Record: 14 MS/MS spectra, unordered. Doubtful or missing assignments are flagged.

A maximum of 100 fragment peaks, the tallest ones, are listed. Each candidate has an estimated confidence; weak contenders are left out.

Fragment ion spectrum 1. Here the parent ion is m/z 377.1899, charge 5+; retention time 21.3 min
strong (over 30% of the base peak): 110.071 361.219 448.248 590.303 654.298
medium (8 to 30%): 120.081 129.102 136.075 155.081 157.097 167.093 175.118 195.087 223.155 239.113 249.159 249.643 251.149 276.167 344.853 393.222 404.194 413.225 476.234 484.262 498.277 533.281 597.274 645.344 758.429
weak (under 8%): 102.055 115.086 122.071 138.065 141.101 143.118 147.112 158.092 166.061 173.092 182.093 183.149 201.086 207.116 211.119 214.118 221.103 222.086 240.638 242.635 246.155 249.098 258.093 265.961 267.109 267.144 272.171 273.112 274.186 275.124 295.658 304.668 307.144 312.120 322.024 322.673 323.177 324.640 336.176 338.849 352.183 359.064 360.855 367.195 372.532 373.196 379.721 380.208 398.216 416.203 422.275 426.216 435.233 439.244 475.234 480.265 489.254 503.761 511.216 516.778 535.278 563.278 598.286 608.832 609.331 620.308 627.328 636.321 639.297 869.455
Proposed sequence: QAAEEHPLHGGTGIAHTR, probability 0.80; or other, probability 0.20
Identified fragments: 110.07 = immonium H; 175.12 = y(1); 484.26 = y(4); 413.23 = y(3); 276.17 = y(2); 503.76 = y(10)++; 207.12 = y(3)++; 336.18 = y(10)+++; 102.06 = immonium E; 158.09 = y(1)-NH3; 869.46 = y(9); 242.64 = y(4)++; 609.33 = y(12)++ iso1; 511.22 = b(5)-H2O; 435.23 = y(9)++; 608.83 = y(12)++; 182.09 = b(2)-H2O; 324.64 = b(6)-H2O++

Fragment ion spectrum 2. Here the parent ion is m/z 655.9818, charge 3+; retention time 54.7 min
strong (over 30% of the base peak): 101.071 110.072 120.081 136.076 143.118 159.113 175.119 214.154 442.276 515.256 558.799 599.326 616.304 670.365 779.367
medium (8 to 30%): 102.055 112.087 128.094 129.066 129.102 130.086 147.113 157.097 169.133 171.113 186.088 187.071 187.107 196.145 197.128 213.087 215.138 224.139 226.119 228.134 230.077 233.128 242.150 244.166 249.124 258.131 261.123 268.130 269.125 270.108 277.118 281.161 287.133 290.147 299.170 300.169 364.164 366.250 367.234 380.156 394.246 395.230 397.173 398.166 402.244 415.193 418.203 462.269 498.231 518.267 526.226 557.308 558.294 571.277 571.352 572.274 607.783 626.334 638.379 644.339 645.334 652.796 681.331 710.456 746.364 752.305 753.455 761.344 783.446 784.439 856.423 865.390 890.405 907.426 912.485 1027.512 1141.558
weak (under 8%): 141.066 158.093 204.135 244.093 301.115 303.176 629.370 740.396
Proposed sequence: QIGIYSPN(+0.98)GQQYTPQDR, probability 0.98
Identified fragments: 515.26 = y(4); 136.08 = immonium Y; 175.12 = y(1); 779.37 = y(6); 616.30 = y(5); 101.07 = a(1); 214.15 = a(2); 907.43 = y(7); 398.17 = internal-PN(+0.98)GQ; 258.13 = y(4)++; 652.80 = y(11)++; 558.29 = b(5)-NH3; 498.23 = y(4)-NH3; 299.17 = b(3); 526.23 = internal-PN(+0.98)GQQ; 395.23 = b(4)-NH3; 394.25 = b(4)-H2O; 890.41 = y(7)-NH3; 249.12 = y(4)-H2O++; 270.11 = internal-PN(+0.98)G; 242.15 = b(2); 644.34 = b(6)-H2O; 856.42 = b(8)-H2O; 224.14 = b(2)-H2O; 281.16 = b(3)-H2O; 557.31 = b(5)-H2O; 418.20 = y(3); 290.15 = y(2); 112.09 = immonium R-NH3; 158.09 = y(1)-NH3; 301.12 = internal-N(+0.98)GQ

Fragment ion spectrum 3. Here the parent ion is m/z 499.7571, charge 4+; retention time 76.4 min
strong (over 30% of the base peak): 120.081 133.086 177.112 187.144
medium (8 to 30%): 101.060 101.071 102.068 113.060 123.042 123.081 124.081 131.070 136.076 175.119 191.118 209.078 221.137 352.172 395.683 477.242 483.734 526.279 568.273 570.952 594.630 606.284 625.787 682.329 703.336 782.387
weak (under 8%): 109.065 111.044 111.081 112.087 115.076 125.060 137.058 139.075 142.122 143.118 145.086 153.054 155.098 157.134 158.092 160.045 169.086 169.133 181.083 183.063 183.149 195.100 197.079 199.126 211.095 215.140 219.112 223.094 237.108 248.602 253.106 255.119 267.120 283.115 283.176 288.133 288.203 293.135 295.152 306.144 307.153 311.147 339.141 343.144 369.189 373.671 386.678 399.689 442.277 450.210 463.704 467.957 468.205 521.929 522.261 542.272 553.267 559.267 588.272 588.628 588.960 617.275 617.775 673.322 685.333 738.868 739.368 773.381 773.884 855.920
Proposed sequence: TIAFSLLDLAPIPEGSSAR + a calcium ion in place of two protons (+37.947 Da) (site open), probability 0.90
Identified fragments: 187.14 = a(2); 120.08 = immonium F; 703.34 = y(7); 782.39 = y(15)++; 477.24 = y(5); 175.12 = y(1); 625.79 = y(12)++; 682.33 = y(13)++; 606.28 = y(6); 352.17 = y(7)++; 215.14 = b(2); 773.88 = y(15)-H2O++ iso1; 773.38 = y(15)-H2O++; 617.78 = y(12)-NH3++ iso1; 588.27 = y(6)-H2O; 617.28 = y(12)-NH3++; 306.14 = internal-AFS; 673.32 = y(13)-H2O++; 739.37 = y(14)++ iso1; 112.09 = immonium R-NH3; 738.87 = y(14)++; 288.13 = internal-AFS-H2O; 158.09 = y(1)-NH3; 855.92 = y(16)++

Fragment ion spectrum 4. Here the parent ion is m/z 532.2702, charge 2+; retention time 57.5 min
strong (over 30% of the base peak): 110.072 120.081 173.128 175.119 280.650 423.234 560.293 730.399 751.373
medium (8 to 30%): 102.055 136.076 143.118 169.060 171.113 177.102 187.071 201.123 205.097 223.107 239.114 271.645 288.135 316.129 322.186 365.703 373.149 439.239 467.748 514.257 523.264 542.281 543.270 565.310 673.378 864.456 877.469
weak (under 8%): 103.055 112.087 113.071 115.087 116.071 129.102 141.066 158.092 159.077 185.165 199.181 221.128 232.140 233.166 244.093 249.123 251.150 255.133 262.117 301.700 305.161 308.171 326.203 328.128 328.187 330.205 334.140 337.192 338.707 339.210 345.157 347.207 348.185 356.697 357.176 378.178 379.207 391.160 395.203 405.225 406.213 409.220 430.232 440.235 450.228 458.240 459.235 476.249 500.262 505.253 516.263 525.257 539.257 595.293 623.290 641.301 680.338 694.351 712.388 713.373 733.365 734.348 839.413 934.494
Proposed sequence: EGFGIHTFR, probability 0.99
Identified fragments: 560.29 = y(4); 120.08 = immonium F; 423.23 = y(3); 730.40 = y(6); 280.65 = y(4)++; 110.07 = immonium H; 175.12 = y(1); 316.13 = b(3)-H2O; 271.65 = y(4)-H2O++; 187.07 = b(2); 373.15 = b(4)-H2O; 322.19 = y(2); 523.26 = parent-H2O++; 673.38 = y(5); 169.06 = b(2)-H2O; 365.70 = y(6)++; 143.12 = internal-GI-CO; 542.28 = y(4)-H2O; 439.24 = y(7)++; 102.06 = a(1); 543.27 = y(4)-NH3; 177.10 = internal-GF-CO; 467.75 = y(8)++; 239.11 = internal-HT; 877.47 = y(7); 205.10 = internal-GF; 171.11 = internal-GI; 158.09 = y(1)-NH3; 262.12 = internal-GFG; 159.08 = a(2); 934.49 = y(8); 391.16 = b(4); 337.19 = y(5)++; 308.17 = internal-GIH; 713.37 = y(6)-NH3; 623.29 = b(6)-H2O; 112.09 = immonium R-NH3; 405.23 = y(3)-H2O; 328.19 = y(5)-H2O++; 356.70 = y(6)-H2O++; 430.23 = y(7)-H2O++; 251.15 = internal-IH; 221.13 = internal-TF-CO; 409.22 = internal-GIHT; 334.14 = b(3); 305.16 = y(2)-NH3; 712.39 = y(6)-H2O; 459.24 = y(8)-NH3++; 249.12 = internal-TF; 641.30 = b(6)

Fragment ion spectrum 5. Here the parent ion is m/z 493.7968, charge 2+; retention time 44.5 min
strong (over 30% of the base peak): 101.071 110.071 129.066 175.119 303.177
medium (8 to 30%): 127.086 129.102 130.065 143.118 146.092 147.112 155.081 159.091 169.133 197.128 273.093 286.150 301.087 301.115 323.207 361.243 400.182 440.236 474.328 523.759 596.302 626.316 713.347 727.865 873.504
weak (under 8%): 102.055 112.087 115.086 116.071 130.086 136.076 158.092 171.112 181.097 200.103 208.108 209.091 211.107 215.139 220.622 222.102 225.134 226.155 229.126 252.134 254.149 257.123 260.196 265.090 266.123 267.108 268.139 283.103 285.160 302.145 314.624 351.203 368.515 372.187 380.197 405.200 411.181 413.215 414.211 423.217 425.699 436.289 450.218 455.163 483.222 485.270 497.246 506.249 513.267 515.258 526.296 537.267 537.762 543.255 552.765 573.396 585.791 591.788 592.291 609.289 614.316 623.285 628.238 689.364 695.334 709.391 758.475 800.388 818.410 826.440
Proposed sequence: IN(+0.98)GQVITIK, probability 0.90
Identified fragments: 101.07 = immonium Q; 873.50 = y(8); 361.24 = y(3); 147.11 = y(1); 474.33 = y(4); 129.10 = y(1)-H2O; 130.09 = y(1)-NH3; 513.27 = b(5); 573.40 = y(5); 260.20 = y(2); 758.48 = y(7); 709.39 = b(7)-H2O; 485.27 = a(5); 211.11 = b(2)-H2O

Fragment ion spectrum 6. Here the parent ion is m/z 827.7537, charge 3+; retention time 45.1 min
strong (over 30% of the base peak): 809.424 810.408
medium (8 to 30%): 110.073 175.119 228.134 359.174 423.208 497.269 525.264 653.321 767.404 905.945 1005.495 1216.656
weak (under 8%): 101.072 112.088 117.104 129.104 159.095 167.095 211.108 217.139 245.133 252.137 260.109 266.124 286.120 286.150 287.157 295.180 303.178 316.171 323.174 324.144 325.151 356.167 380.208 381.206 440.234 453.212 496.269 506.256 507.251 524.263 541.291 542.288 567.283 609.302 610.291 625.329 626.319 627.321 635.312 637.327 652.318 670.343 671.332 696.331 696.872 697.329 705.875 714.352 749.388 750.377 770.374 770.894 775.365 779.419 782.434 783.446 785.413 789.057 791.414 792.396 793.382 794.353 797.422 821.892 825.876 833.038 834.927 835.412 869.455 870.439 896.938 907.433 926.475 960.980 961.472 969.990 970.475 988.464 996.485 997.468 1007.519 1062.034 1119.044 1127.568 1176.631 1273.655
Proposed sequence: VQMLAQAAEEHPLHGGTGIAH(+57.02)TR, probability 0.60; or VQMLAQAAEEH(+57.02)PLHGGTGIAHTR, probability 0.10; or other, probability 0.30
Identified fragments for the first candidate: 175.12 = y(1); 653.32 = b(12)++; 228.13 = b(2); 1005.50 = y(19)++; 110.07 = immonium H; 905.95 = y(17)++; 359.17 = b(3); 870.44 = y(16)++; 1127.57 = y(21)++; 524.26 = y(4)-NH3; 1062.03 = y(20)++; 961.47 = y(18)-NH3++; 211.11 = b(2)-NH3; 969.99 = y(18)++; 869.46 = y(8); 541.29 = y(4); 1273.66 = y(12); 835.41 = b(16)++; 960.98 = y(18)-H2O++; 453.21 = y(3)-NH3; 705.88 = y(13)++; 896.94 = y(17)-H2O++; 926.48 = y(9); 316.17 = internal-MLA; 696.87 = y(13)-H2O++; 112.09 = immonium R-NH3; 1119.04 = y(21)-NH3++; 834.93 = y(15)++; 996.49 = y(19)-H2O++; 101.07 = immonium Q; 1176.63 = y(11)

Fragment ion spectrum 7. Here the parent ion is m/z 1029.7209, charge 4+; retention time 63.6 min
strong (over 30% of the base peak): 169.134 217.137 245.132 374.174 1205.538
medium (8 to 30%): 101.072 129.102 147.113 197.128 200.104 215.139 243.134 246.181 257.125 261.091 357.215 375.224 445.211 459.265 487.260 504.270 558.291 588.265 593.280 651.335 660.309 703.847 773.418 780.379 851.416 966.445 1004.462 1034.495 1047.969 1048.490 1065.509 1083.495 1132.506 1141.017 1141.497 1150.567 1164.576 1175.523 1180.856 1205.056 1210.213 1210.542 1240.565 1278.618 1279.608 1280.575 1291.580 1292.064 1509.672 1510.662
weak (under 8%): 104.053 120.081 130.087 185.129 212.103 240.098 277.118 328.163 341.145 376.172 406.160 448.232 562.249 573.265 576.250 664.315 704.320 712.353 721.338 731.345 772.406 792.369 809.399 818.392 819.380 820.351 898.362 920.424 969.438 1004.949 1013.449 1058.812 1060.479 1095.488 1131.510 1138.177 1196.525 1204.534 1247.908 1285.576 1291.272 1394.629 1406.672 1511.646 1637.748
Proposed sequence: LMEIAQQQHAQQQTAGADASANNAKDDDVVDAEFEEVK as its M+1 isotope, probability 0.25; or LMEIAQQQHAQQQTAGADASANN(+0.98)AKDDDVVDAEFEEVK, probability 0.20; or LMEIAQQQHAQQQTAGADASAN(+0.98)NAKDDDVVDAEFEEVK, probability 0.20; or other, probability 0.35
Identified fragments for the first candidate: 217.14 = a(2); 374.17 = b(3); 245.13 = b(2); 851.42 = y(7); 966.45 = y(8); 261.09 = internal-ME; 1210.54 = y(34)+++ iso1; 651.34 = y(5); 246.18 = y(2); 1065.51 = y(9); 1083.50 = y(20)++; 1240.57 = y(24)++; 1279.61 = y(11); 1048.49 = y(9)-NH3; 1205.06 = y(23)++; 445.21 = internal-MEIA; 1141.02 = y(21)++; 147.11 = y(1); 1510.66 = y(13) iso1; 1509.67 = y(13); 257.13 = internal-QQ; 487.26 = b(4); 215.14 = internal-EI-CO; 504.27 = y(4); 459.27 = a(4); 780.38 = y(6); 129.10 = y(1)-H2O; 1278.62 = b(11); 101.07 = immonium Q; 357.22 = y(3)-H2O; 703.85 = b(12)++; 1164.58 = y(10); 375.22 = y(3); 1132.51 = y(21)-NH3++; 1004.46 = y(18)++; 200.10 = internal-AQ; 243.13 = internal-EI; 1150.57 = b(10); 558.29 = b(5); 1210.21 = y(34)+++; 1047.97 = y(19)++; 130.09 = y(1)-NH3; 406.16 = internal-EFE; 277.12 = internal-EF; 809.40 = b(14)-H2O++; 819.38 = y(14)++; 120.08 = immonium F; 1394.63 = y(12); 818.39 = b(14)++; 1406.67 = b(12); 1637.75 = y(14); 1247.91 = y(35)+++; 1204.53 = b(34)+++; 1196.53 = y(23)-NH3++; 185.13 = internal-IA; 328.16 = internal-AQQ; 104.05 = immonium M

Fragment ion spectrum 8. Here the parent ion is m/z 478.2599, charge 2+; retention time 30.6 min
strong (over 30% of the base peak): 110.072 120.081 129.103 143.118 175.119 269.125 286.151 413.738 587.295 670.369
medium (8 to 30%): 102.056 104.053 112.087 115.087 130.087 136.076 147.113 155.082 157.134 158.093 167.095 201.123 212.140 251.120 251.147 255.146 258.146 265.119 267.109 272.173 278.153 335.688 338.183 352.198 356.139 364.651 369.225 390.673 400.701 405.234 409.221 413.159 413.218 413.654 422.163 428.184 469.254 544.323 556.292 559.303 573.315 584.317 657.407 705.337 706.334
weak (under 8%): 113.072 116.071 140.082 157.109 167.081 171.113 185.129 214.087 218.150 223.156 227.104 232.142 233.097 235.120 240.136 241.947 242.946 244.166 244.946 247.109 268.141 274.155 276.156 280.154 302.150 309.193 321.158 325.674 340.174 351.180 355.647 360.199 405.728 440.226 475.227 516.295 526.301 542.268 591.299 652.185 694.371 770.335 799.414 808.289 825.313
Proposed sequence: RELH(+57.02)TSR, probability 0.35; or other, probability 0.65
Identified fragments: 670.37 = y(5); 110.07 = immonium H; 269.13 = b(2)-NH3; 175.12 = y(1); 286.15 = b(2); 469.25 = parent-H2O++; 335.69 = y(5)++; 102.06 = immonium E; 409.22 = internal-LH(+57.02)T; 112.09 = immonium R-NH3; 158.09 = y(1)-NH3; 694.37 = b(5); 268.14 = b(2)-H2O; 799.41 = y(6); 157.11 = y(1)-H2O

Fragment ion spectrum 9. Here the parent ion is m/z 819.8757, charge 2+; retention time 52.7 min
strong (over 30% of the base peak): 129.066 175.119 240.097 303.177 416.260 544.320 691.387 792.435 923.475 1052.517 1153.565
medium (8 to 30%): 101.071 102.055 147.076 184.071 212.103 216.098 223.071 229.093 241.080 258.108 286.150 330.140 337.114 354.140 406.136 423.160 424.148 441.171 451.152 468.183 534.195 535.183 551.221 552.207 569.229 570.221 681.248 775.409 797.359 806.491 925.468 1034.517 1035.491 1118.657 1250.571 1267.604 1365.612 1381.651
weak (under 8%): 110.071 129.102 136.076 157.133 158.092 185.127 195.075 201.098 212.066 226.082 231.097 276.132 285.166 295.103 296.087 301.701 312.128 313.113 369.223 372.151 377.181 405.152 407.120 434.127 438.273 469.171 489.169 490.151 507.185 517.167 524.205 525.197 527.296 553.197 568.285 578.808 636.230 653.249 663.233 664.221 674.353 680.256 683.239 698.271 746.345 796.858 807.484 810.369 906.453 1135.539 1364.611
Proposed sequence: EQNNTEMTFQIQR, probability 0.99
Identified fragments: 923.48 = y(7); 792.44 = y(6); 1052.52 = y(8); 240.10 = b(2)-H2O; 691.39 = y(5); 175.12 = y(1); 303.18 = y(2); 544.32 = y(4); 416.26 = y(3); 1153.57 = y(9); 1381.65 = y(11); 258.11 = b(2); 569.23 = b(5)-H2O; 1267.60 = y(10); 102.06 = a(1); 354.14 = b(3)-H2O; 229.09 = internal-NN; 286.15 = y(2)-NH3; 775.41 = y(6)-NH3; 241.08 = b(2)-NH3; 101.07 = immonium Q; 216.10 = internal-NT; 330.14 = internal-NNT; 468.18 = b(4)-H2O; 1250.57 = y(10)-NH3; 1365.61 = y(11)-NH3 iso1; 1035.49 = y(8)-NH3; 1364.61 = y(11)-NH3; 312.13 = internal-NNT-H2O; 527.30 = y(4)-NH3; 377.18 = internal-TFQ; 469.17 = b(4)-NH3; 276.13 = internal-FQ; 906.45 = y(7)-NH3; 201.10 = internal-NN-CO; 158.09 = y(1)-NH3; 698.27 = b(6)-H2O; 231.10 = internal-TE; 285.17 = y(2)-H2O; 372.15 = b(3); 568.29 = y(9)-H2O++

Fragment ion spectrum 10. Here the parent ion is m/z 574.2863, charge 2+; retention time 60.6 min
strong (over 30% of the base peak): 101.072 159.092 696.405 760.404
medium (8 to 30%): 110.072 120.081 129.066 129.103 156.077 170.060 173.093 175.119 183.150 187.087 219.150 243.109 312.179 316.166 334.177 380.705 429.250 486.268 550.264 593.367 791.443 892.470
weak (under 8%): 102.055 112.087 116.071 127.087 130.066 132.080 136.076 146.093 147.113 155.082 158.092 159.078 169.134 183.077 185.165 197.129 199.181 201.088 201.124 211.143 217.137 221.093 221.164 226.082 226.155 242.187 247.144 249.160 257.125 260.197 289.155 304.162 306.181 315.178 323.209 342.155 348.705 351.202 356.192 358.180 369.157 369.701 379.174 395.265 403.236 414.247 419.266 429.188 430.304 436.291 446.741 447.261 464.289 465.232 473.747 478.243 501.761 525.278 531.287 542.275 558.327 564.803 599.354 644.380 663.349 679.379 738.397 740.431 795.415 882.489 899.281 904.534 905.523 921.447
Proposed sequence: EAWPLM(+15.99)VER as its M+1 isotope, probability 0.99
Identified fragments: 159.09 = immonium W; 696.41 = y(6)-CH4SO; 760.40 = y(6); 175.12 = y(1); 380.71 = y(6)++; 550.26 = y(4); 486.27 = y(4)-CH4SO; 173.09 = a(2); 663.35 = y(5); 599.35 = y(5)-CH4SO; 348.71 = y(6)-CH4SO++; 403.24 = y(3); 183.08 = b(2)-H2O; 882.49 = y(7)-CH4SO; 201.09 = b(2); 465.23 = y(7)-NH3++; 158.09 = y(1)-NH3; 358.18 = internal-PLM(+15.99); 304.16 = y(2); 369.16 = b(3)-H2O; 473.75 = y(7)++; 112.09 = immonium R-NH3; 102.06 = a(1)

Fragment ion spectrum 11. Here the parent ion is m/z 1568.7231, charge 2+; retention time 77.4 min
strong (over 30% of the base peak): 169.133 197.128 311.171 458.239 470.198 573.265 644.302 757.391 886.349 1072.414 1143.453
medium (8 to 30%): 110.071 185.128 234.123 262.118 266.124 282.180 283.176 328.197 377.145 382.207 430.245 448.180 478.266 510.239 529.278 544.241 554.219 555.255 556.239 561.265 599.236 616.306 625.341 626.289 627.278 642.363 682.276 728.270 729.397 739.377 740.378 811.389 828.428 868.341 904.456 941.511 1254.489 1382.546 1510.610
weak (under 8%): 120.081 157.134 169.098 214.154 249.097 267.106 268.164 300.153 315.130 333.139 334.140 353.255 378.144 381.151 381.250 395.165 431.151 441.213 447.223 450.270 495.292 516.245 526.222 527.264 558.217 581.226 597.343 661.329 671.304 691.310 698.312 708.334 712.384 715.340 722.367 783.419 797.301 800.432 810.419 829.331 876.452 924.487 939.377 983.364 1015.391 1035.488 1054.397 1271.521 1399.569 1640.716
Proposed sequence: LAPVNFDALFMNYLQQQAGEGTEEHQDA, probability 0.99
Identified fragments: 311.17 = internal-PVN; 573.27 = internal-PVNFD; 470.20 = y(4); 644.30 = internal-PVNFDA; 1072.41 = y(10); 458.24 = internal-PVNF; 886.35 = y(8); 757.39 = b(7); 1143.45 = y(11); 282.18 = b(3); 448.18 = internal-NFDA; 377.15 = internal-NFD; 729.40 = a(7); 478.27 = b(5)-NH3; 1254.49 = y(12)-NH3; 828.43 = b(8); 1382.55 = y(13)-NH3; 599.24 = y(5); 625.34 = b(6)-NH3; 642.36 = b(6); 811.39 = b(8)-NH3; 1510.61 = y(14)-NH3; 382.21 = internal-APVN; 868.34 = y(8)-H2O; 110.07 = immonium H; 185.13 = b(2); 739.38 = b(7)-H2O; 941.51 = b(9); 1015.39 = y(9); 1054.40 = y(10)-H2O; 334.14 = internal-FDA; 447.22 = internal-FDAL; 381.25 = b(4); 581.23 = y(5)-H2O; 300.15 = internal-DAL; 120.08 = immonium F; 333.14 = y(3); 353.26 = a(4); 924.49 = b(9)-NH3; 315.13 = y(3)-H2O; 1640.72 = y(15); 1271.52 = y(12); 268.16 = internal-APV; 829.33 = y(7); 495.29 = b(5); 157.13 = a(2); 800.43 = a(8); 395.17 = internal-EHQ; 381.15 = internal-HQD; 810.42 = b(8)-H2O; 1399.57 = y(13)

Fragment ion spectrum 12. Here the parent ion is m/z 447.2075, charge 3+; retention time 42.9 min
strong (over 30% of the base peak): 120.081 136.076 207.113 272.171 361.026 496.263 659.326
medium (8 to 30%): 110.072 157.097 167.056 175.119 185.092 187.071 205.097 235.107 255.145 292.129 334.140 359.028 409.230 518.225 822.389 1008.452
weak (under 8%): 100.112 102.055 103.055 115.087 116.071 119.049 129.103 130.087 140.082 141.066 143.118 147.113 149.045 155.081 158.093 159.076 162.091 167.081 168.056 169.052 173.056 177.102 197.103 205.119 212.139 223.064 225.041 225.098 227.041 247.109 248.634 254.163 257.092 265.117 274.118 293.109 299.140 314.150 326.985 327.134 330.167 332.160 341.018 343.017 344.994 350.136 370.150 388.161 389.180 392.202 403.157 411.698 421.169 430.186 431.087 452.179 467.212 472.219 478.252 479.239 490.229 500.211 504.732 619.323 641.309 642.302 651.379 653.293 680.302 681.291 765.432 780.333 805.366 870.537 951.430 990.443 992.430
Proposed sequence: PSFGEYYSHPR, probability 0.99
Identified fragments: 136.08 = immonium Y; 207.11 = internal-SF-CO; 496.26 = y(4); 272.17 = y(2); 120.08 = immonium F; 659.33 = y(5); 1008.45 = y(8); 822.39 = y(6); 110.07 = immonium H; 157.10 = a(2); 175.12 = y(1); 409.23 = y(3); 185.09 = b(2); 255.15 = y(2)-NH3; 235.11 = internal-SF; 205.10 = internal-FG; 187.07 = internal-GE; 334.14 = internal-FGE; 292.13 = internal-SFG; 518.23 = b(5); 167.08 = b(2)-H2O; 951.43 = y(7); 350.14 = internal-GEY; 102.06 = immonium E; 225.10 = internal-SH; 299.14 = internal-YY-CO; 159.08 = internal-GE-CO; 177.10 = internal-FG-CO; 411.70 = y(6)++; 205.12 = y(3)++; 681.29 = b(6); 314.15 = b(3)-H2O; 653.29 = a(6); 330.17 = y(5)++; 478.25 = y(4)-H2O; 389.18 = b(4); 490.23 = a(5); 990.44 = y(8)-H2O; 504.73 = y(8)++; 479.24 = y(4)-NH3; 248.63 = y(4)++; 467.21 = y(7)-H2O++; 388.16 = internal-YSH; 421.17 = internal-SFGE; 197.10 = internal-SH-CO; 805.37 = y(6)-NH3; 642.30 = y(5)-NH3; 158.09 = y(1)-NH3; 254.16 = y(2)-H2O; 370.15 = internal-YSH-H2O; 392.20 = y(3)-NH3; 500.21 = b(5)-H2O; 274.12 = internal-SFG-H2O; 641.31 = y(5)-H2O; 327.13 = internal-YY; 332.16 = b(3)

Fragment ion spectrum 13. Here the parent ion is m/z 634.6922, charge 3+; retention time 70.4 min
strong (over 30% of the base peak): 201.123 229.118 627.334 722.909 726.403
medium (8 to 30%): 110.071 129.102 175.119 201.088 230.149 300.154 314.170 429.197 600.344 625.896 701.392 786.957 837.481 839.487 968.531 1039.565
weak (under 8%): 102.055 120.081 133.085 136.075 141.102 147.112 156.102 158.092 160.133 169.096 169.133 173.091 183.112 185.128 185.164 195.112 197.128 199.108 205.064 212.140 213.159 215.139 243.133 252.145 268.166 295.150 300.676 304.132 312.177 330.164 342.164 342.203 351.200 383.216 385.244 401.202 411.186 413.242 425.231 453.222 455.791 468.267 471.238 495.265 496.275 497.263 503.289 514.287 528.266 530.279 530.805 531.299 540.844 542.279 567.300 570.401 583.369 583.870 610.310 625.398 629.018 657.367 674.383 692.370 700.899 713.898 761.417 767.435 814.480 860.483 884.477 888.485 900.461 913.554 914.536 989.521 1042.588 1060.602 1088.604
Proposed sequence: none found

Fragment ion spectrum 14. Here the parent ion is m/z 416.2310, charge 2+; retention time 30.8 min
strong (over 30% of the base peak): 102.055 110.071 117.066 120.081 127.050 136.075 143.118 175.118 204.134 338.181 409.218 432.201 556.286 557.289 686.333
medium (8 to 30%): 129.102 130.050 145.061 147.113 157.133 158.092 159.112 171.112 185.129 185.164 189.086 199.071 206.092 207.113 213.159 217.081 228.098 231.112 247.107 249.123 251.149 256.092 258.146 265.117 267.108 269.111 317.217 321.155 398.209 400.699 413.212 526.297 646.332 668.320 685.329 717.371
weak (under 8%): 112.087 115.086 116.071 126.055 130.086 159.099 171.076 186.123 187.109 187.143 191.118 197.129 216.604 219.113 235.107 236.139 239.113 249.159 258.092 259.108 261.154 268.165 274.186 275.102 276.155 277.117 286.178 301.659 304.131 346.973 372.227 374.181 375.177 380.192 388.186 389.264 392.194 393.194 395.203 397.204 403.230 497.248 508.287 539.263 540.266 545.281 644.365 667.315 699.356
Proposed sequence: IATLPC(+57.02)R as its M+1 isotope, probability 0.80; or other, probability 0.20
Identified fragments: 175.12 = y(1); 432.20 = y(3); 646.33 = y(5); 717.37 = y(6); 158.09 = y(1)-NH3; 157.13 = a(2); 185.13 = b(2); 268.17 = b(3)-H2O; 112.09 = immonium R-NH3; 545.28 = y(4); 699.36 = y(6)-H2O; 286.18 = b(3)

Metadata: Proteins were proteolysed with trypsin. For these measurements the instrument was Q Exactive HF and fragmentation was done by HCD.